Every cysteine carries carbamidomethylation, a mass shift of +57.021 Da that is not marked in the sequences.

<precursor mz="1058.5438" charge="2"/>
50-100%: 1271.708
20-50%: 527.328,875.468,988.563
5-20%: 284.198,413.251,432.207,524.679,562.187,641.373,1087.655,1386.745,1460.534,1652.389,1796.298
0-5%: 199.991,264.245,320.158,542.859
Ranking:
#1 VALQGNM[Oxidation]DPSVLYANPAAIR (prob. 90%)
Modified residues: oxidation on M7
Error: -2.5 ppm
Cleavages seen: 7 of 19
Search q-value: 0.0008
Protein: Uroporphyrinogen decarboxylase (hemE, P95458)
Position in protein: 287-306
Species: Pseudomonas aeruginosa
Interpreted peaks:
- b3, 284.198
- y4-NH3, 413.251
- y5, 527.328
- y6, 641.373
- y8, 875.468
- y9, 988.563
- y12, 1271.708
- y13, 1386.745

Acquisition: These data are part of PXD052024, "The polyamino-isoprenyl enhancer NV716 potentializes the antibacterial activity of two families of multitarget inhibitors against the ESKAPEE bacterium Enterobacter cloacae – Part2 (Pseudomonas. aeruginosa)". The sample was taken from Pseudomonas aeruginosa BWHPSA046. Conditions of this sample: strain: PAO1; material: total cell lysate; extract: streptavidin enrichment of desthiobiotin-clicked proteins. The enzyme used for digestion was trypsin. Run on Q Exactive Plus. Multiply charged fragments may be listed at their singly charged m/z, since the data were charge-deconvoluted.